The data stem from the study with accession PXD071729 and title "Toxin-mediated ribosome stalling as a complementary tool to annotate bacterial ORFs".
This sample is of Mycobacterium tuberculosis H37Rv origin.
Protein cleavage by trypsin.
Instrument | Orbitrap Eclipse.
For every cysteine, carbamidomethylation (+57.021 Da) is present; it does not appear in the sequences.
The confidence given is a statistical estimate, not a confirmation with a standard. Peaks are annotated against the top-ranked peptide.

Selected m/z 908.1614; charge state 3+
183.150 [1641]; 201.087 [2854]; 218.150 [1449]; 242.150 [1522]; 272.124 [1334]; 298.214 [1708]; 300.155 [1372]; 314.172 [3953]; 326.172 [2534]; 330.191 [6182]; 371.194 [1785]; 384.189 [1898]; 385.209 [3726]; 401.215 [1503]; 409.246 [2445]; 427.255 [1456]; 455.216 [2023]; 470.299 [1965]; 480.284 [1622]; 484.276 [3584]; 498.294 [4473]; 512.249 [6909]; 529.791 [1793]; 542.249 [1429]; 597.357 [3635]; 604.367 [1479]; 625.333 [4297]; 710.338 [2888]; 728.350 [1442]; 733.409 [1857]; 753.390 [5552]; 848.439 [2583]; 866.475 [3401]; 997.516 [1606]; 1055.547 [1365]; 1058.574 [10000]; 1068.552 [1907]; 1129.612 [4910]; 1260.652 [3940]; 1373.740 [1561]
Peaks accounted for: 218.150 y2, 604.367 y6, 733.409 y7, 848.439 y8, 1058.574 y10, 529.791 y10^2, 1129.612 y11, 1260.652 y12, 1373.740 y13, 201.087 b2, 314.172 b3, 427.255 b4, 498.294 b5, 597.357 b6, 409.246 b4-18, 480.284 b5-18, 470.299 a5, 242.150 internal QI, 298.214 internal ALL, 326.172 internal PLD, 384.189 internal PGSAA, 455.216 internal PLDE, 512.249 internal PGSAAQ, 542.249 internal PLDES
Leading candidate: EALLAVPGSAAQIQLMAPLDESSVIAK 0.99
Modified residues: none
Monoisotopic mass: 2721.4623 Da
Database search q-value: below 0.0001